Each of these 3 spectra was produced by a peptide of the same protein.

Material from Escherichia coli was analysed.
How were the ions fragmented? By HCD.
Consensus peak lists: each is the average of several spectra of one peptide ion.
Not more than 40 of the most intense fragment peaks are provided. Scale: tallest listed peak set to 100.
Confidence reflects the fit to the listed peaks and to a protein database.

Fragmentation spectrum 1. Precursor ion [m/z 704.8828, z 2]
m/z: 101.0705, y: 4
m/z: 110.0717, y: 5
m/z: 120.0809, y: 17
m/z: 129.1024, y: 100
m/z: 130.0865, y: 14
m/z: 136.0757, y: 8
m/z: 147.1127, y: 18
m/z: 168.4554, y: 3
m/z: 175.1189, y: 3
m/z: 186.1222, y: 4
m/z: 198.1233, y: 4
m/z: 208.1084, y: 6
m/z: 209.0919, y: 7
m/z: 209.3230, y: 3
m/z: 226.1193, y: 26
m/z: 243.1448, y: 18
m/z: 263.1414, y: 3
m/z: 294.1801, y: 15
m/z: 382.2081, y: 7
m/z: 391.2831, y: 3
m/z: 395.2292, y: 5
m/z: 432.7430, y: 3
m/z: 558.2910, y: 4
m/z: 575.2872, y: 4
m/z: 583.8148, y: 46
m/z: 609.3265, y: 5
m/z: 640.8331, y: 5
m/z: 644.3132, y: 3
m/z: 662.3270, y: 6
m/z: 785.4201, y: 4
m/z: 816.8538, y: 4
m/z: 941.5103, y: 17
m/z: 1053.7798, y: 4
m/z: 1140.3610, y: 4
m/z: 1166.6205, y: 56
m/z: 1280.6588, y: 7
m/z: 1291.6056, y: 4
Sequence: KNPQK(fo)NLYTFK
Match confidence: 99%
Marked peaks:
m/z: 101.0705, y: 4, assignment: imm. Q
m/z: 110.0717, y: 5, assignment: ?
m/z: 120.0809, y: 17, assignment: imm. F
m/z: 129.1024, y: 100, assignment: y1-H2O
m/z: 130.0865, y: 14, assignment: y1-NH3
m/z: 136.0757, y: 8, assignment: imm. Y
m/z: 147.1127, y: 18, assignment: y1
m/z: 168.4554, y: 3, assignment: ?
m/z: 175.1189, y: 3, assignment: ?
m/z: 186.1222, y: 4, assignment: ?
m/z: 198.1233, y: 4, assignment: ?
m/z: 208.1084, y: 6, assignment: ?
m/z: 209.0919, y: 7, assignment: ?
m/z: 209.3230, y: 3, assignment: ?
m/z: 226.1193, y: 26, assignment: b2-NH3
m/z: 243.1448, y: 18, assignment: b2
m/z: 263.1414, y: 3, assignment: ?
m/z: 294.1801, y: 15, assignment: y2
m/z: 382.2081, y: 7, assignment: internal-PQK(fo)
m/z: 391.2831, y: 3, assignment: ?
m/z: 395.2292, y: 5, assignment: y3
m/z: 432.7430, y: 3, assignment: ?
m/z: 558.2910, y: 4, assignment: y4
m/z: 575.2872, y: 4, assignment: ?
m/z: 583.8148, y: 46, assignment: y9²⁺
m/z: 609.3265, y: 5, assignment: internal-PQK(fo)NL
m/z: 640.8331, y: 5, assignment: y10²⁺
m/z: 644.3132, y: 3, assignment: ?
m/z: 662.3270, y: 6, assignment: ?
m/z: 785.4201, y: 4, assignment: y6
m/z: 816.8538, y: 4, assignment: ?
m/z: 941.5103, y: 17, assignment: y7
m/z: 1053.7798, y: 4, assignment: ?
m/z: 1140.3610, y: 4, assignment: ?
m/z: 1166.6205, y: 56, assignment: y9
m/z: 1280.6588, y: 7, assignment: y10
m/z: 1291.6056, y: 4, assignment: ?

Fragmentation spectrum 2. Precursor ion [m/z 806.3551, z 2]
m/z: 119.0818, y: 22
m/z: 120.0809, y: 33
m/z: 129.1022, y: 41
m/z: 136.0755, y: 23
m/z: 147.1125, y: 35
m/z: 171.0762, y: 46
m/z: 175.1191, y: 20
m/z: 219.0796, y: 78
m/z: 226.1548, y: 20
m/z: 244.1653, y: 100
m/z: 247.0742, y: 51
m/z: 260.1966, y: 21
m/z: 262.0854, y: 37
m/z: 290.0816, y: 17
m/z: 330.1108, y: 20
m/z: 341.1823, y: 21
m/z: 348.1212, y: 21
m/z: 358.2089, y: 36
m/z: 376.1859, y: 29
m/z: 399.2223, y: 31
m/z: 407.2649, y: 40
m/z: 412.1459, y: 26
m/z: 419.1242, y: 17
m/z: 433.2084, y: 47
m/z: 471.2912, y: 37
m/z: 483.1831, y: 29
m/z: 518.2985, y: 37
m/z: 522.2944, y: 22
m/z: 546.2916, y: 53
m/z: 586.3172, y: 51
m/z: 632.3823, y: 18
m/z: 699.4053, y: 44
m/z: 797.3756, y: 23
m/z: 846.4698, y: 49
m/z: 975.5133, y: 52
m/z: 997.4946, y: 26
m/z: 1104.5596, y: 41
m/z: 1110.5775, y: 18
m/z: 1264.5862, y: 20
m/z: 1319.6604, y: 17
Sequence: DMTC(cam)Q(deam)EFIDLNPK
Match confidence: 99%
Marked peaks:
m/z: 119.0818, y: 22, assignment: ?
m/z: 120.0809, y: 33, assignment: imm. F
m/z: 129.1022, y: 41, assignment: y1-H2O
m/z: 136.0755, y: 23, assignment: ?
m/z: 147.1125, y: 35, assignment: y1
m/z: 171.0762, y: 46, assignment: ?
m/z: 175.1191, y: 20, assignment: ?
m/z: 219.0796, y: 78, assignment: a2
m/z: 226.1548, y: 20, assignment: y2-H2O
m/z: 244.1653, y: 100, assignment: y2
m/z: 247.0742, y: 51, assignment: b2
m/z: 260.1966, y: 21, assignment: ?
m/z: 262.0854, y: 37, assignment: internal-TC(cam)
m/z: 290.0816, y: 17, assignment: internal-C(cam)Q(deam)
m/z: 330.1108, y: 20, assignment: b3-H2O
m/z: 341.1823, y: 21, assignment: y3-NH3
m/z: 348.1212, y: 21, assignment: b3
m/z: 358.2089, y: 36, assignment: y3
m/z: 376.1859, y: 29, assignment: internal-FID
m/z: 399.2223, y: 31, assignment: ?
m/z: 407.2649, y: 40, assignment: ?
m/z: 412.1459, y: 26, assignment: ?
m/z: 419.1242, y: 17, assignment: internal-C(cam)Q(deam)E
m/z: 433.2084, y: 47, assignment: ?
m/z: 471.2912, y: 37, assignment: y4
m/z: 483.1831, y: 29, assignment: ?
m/z: 518.2985, y: 37, assignment: ?
m/z: 522.2944, y: 22, assignment: ?
m/z: 546.2916, y: 53, assignment: ?
m/z: 586.3172, y: 51, assignment: y5
m/z: 632.3823, y: 18, assignment: ?
m/z: 699.4053, y: 44, assignment: y6
m/z: 797.3756, y: 23, assignment: ?
m/z: 846.4698, y: 49, assignment: y7
m/z: 975.5133, y: 52, assignment: y8
m/z: 997.4946, y: 26, assignment: ?
m/z: 1104.5596, y: 41, assignment: y9
m/z: 1110.5775, y: 18, assignment: ?
m/z: 1264.5862, y: 20, assignment: y10
m/z: 1319.6604, y: 17, assignment: ?

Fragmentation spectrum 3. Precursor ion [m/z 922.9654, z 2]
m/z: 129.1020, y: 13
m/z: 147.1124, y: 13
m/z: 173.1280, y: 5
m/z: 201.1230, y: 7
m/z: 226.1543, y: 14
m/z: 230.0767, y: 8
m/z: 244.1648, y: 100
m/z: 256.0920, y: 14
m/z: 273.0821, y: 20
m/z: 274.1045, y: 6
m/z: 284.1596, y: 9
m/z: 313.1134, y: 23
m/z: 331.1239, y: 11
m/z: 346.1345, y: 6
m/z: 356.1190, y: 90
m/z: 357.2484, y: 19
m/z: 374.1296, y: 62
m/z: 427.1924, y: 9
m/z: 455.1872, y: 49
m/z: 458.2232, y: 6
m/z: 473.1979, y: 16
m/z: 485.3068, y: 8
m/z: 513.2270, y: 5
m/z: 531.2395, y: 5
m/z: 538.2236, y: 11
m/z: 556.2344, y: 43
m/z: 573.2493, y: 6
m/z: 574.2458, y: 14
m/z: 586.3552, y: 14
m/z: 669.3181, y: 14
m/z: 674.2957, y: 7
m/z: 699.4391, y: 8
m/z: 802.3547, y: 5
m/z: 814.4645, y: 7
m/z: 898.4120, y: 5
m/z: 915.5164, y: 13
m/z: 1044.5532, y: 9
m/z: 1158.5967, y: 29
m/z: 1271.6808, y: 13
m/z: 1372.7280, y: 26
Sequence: (carb)-GGDTVTLNETDLTQIPK
Match confidence: 99%
Marked peaks:
m/z: 129.1020, y: 13, assignment: y1-H2O
m/z: 147.1124, y: 13, assignment: y1
m/z: 173.1280, y: 5, assignment: internal-TV-CO
m/z: 201.1230, y: 7, assignment: internal-TV
m/z: 226.1543, y: 14, assignment: y2-H2O
m/z: 230.0767, y: 8, assignment: ?
m/z: 244.1648, y: 100, assignment: y2
m/z: 256.0920, y: 14, assignment: internal-GDT-H2O
m/z: 273.0821, y: 20, assignment: b3
m/z: 274.1045, y: 6, assignment: internal-GDT
m/z: 284.1596, y: 9, assignment: ?
m/z: 313.1134, y: 23, assignment: ?
m/z: 331.1239, y: 11, assignment: ?
m/z: 346.1345, y: 6, assignment: a4
m/z: 356.1190, y: 90, assignment: b4-H2O
m/z: 357.2484, y: 19, assignment: y3
m/z: 374.1296, y: 62, assignment: b4
m/z: 427.1924, y: 9, assignment: ?
m/z: 455.1872, y: 49, assignment: b5-H2O
m/z: 458.2232, y: 6, assignment: internal-TLNE
m/z: 473.1979, y: 16, assignment: b5
m/z: 485.3068, y: 8, assignment: y4
m/z: 513.2270, y: 5, assignment: ?
m/z: 531.2395, y: 5, assignment: ?
m/z: 538.2236, y: 11, assignment: ?
m/z: 556.2344, y: 43, assignment: b6-H2O
m/z: 573.2493, y: 6, assignment: ?
m/z: 574.2458, y: 14, assignment: b6
m/z: 586.3552, y: 14, assignment: y5
m/z: 669.3181, y: 14, assignment: b7-H2O
m/z: 674.2957, y: 7, assignment: ?
m/z: 699.4391, y: 8, assignment: y6
m/z: 802.3547, y: 5, assignment: ?
m/z: 814.4645, y: 7, assignment: y7
m/z: 898.4120, y: 5, assignment: ?
m/z: 915.5164, y: 13, assignment: y8
m/z: 1044.5532, y: 9, assignment: y9
m/z: 1158.5967, y: 29, assignment: y10
m/z: 1271.6808, y: 13, assignment: y11
m/z: 1372.7280, y: 26, assignment: y12

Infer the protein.
Acid stress chaperone HdeB (hdeB, P0AET2).

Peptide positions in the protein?
DMTCQEFIDLNPK (36-48), GGDTVTLNETDLTQIPK (66-82), KNPQKNLYTFK (89-99).

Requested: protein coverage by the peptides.
38% coverage, from 41 of 108 residues.